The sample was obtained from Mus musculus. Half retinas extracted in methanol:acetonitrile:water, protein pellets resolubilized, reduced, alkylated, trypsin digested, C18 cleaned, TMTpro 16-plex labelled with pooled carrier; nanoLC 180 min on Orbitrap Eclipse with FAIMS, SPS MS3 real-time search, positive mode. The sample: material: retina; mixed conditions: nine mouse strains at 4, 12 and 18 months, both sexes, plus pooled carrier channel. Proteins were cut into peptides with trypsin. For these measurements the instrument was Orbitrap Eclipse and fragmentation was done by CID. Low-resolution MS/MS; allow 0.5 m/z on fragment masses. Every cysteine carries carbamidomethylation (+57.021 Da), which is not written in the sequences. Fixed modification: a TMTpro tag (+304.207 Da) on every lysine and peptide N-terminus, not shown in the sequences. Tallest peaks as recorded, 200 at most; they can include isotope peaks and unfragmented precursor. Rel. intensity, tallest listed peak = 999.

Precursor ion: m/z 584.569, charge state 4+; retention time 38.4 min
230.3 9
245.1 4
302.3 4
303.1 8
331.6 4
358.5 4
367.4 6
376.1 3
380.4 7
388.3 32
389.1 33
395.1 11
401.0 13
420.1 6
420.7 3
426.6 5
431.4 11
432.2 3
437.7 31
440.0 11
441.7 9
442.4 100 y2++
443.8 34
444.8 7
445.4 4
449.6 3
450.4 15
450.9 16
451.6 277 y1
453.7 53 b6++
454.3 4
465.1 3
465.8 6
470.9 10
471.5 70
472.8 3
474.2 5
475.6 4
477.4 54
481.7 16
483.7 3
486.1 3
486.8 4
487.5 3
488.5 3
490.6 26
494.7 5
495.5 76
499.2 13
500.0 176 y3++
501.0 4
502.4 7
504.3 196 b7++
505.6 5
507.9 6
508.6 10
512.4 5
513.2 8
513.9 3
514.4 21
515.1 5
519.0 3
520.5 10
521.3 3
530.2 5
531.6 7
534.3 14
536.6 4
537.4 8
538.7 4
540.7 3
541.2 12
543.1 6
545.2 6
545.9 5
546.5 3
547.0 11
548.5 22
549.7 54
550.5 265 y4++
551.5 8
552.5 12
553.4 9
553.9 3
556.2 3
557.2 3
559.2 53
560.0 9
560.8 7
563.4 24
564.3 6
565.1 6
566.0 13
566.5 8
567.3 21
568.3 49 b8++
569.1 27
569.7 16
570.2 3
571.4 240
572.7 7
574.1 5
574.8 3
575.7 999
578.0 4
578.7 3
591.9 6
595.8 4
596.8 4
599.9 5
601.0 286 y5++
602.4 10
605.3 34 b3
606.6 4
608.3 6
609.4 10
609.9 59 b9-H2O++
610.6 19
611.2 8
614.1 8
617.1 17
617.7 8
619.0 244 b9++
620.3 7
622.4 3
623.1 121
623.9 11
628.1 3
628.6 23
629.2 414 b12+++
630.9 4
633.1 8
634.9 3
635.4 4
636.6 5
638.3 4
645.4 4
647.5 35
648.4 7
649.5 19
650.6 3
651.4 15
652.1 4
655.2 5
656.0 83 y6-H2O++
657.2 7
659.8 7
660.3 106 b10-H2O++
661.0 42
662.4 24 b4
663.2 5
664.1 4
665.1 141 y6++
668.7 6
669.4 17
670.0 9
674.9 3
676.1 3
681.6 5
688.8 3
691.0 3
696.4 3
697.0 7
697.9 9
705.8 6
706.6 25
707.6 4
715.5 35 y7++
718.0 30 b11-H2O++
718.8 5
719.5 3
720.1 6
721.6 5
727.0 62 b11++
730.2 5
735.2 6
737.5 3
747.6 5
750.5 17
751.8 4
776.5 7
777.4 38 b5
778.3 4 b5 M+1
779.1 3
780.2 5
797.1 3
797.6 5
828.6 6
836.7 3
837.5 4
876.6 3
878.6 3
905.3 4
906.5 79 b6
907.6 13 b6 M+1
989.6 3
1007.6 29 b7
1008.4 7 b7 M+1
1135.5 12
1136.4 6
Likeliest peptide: DNAGDETQTTDKK
Est. probability: 0.99
Modifications: only the fixed ones; Elemental formula: C79[13C]21H166N20[15N]6O36; Calculated monoisotopic mass: 2334.2485 Da; Intensity explained: 48%; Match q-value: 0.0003; Organism: Mus musculus; Observed mass: 2334.247 Da